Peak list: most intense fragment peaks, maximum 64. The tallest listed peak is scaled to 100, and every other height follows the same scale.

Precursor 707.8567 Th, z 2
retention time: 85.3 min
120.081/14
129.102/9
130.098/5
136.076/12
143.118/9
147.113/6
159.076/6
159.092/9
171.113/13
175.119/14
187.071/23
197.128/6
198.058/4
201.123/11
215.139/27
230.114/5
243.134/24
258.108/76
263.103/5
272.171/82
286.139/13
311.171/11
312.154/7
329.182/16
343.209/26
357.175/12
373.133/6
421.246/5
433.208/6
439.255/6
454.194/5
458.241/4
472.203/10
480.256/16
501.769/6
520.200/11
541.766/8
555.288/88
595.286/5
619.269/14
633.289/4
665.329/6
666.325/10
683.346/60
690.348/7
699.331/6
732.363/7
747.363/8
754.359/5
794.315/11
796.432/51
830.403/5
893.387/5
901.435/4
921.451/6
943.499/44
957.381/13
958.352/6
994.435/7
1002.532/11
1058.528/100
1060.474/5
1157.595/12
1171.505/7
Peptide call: ADAVDFIQPDAPR
Confidence in the match: 90%
Mods: none
Molecular formula: C62H95N17O21
Theoretical neutral mass: 1413.6888 Da
Precursor error: +7.1 ppm
Bond coverage: 10 of 12
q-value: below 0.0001
Order taken from the database: A1-D2, P9-D10
Fragment assignments:
120.08	immonium F
143.12	internal AV-28
159.08	a2
171.11	internal AV
175.12	y1
187.07	b2
230.11	a3
258.11	b3
263.10	internal DF
272.17	y2
286.14	internal DAV
329.18	a4
343.21	y3
357.18	b4
433.21	internal AVDF
454.19	b5-18
472.20	b5
555.29	y5
619.27	b6
666.33	y6-17
683.35	y6
732.36	b7
796.43	y7
943.50	y8
1058.53	y9
1157.60	y10

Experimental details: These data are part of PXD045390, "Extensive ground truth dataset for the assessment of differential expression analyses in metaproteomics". Peptides were produced with trypsin as the protease. For these measurements the instrument was Orbitrap Exploris 480 and fragmentation was done by HCD.